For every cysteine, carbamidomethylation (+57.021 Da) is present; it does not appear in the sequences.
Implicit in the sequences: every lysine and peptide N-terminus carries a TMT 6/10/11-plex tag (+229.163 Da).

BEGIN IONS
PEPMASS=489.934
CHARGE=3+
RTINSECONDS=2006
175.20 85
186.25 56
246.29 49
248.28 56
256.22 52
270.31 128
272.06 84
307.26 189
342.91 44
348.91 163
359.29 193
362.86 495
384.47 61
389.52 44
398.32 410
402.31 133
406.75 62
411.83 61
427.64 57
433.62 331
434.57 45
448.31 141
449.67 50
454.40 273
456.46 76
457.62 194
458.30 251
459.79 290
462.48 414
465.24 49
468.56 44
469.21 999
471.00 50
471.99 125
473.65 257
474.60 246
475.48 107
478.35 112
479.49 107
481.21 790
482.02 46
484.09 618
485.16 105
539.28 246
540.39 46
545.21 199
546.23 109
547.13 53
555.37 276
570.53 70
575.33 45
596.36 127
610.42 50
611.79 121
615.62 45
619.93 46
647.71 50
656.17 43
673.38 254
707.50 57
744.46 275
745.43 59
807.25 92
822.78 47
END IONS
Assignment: TAHGQAQADLAR (99%)
Molecular formula: C58[13C]4H103N20[15N]O20
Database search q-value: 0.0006
Protein match: Uncharacterized protein (PAPYR_4481, A0ABQ8UN54)
Location: 2306-2317
Assignments: 175.20 -> y_1, 246.29 -> y_2, 270.31 -> b_3++, 359.29 -> y_3, 362.86 -> b_5++, 398.32 -> b_6++, 402.31 -> b_2, 462.48 -> b_7++, 465.24 -> y_9++, 484.09 -> p-H2O+++, 539.28 -> b_3, 540.39 -> b_3 M+1, 545.21 -> y_5, 555.37 -> b_9++, 596.36 -> b_4, 611.79 -> b_10++, 673.38 -> y_6, 707.50 -> b_5-NH3, 744.46 -> y_7, 745.43 -> y_7 M+1

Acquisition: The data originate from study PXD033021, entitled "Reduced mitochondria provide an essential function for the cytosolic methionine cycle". The sample originates from Paratrimastix pyriformis. Conditions of this sample: material: cells; tmt channels: differential centrifugation subcellular fractions (LOPIT). The protein sample was treated with trypsin for digestion. Data were collected with CID fragmentation on Orbitrap Fusion. Expect fragment mass errors of up to 0.5 m/z.